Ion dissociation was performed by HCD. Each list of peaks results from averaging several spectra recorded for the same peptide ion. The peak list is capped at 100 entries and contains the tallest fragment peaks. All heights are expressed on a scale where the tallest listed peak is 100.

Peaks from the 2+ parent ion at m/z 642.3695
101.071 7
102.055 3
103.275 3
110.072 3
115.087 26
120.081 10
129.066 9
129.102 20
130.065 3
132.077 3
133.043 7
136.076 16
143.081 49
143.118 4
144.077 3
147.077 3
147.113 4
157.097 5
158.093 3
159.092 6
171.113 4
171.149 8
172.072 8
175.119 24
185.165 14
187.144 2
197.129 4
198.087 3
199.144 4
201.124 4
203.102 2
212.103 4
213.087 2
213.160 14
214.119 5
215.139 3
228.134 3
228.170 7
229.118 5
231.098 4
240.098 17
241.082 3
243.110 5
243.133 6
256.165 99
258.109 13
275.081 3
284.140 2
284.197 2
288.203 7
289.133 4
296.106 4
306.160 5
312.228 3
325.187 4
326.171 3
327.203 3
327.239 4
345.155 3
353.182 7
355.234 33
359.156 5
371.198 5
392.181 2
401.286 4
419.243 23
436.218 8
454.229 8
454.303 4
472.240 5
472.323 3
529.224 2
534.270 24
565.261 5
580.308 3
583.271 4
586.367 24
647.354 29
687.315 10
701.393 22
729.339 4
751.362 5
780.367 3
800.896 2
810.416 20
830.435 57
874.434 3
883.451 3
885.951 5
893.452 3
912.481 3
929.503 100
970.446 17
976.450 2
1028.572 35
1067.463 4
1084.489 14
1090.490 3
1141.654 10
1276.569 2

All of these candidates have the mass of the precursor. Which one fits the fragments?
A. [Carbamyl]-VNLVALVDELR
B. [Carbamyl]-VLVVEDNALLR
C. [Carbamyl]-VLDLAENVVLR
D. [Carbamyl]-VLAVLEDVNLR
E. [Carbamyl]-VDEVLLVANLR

Answer: B, [Carbamyl]-VLVVEDNALLR. The matched b and y ions number 4 for A, 15 for B, 7 for C, 7 for D and 5 for E.

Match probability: 0.99
Marked peaks:
y8 929.50
b2 256.17
y7 830.44
b1 143.08
y9 1028.57
b3 355.23
a1 115.09
y5 586.37
y1 175.12
y6 701.39
int(LV) 213.16
int(LV-CO) 185.17
y10 1141.65
int(VV-CO) 171.15
y2 288.20
a2 228.17
int(VE) 229.12
a3 327.24
int(VV) 199.14
y3 401.29
int(VE-CO) 201.12
b4 454.30
y4 472.32
int(LVV) 312.23
y1-NH3 158.09
y8-NH3 912.48
b8 883.45
E immonium 102.06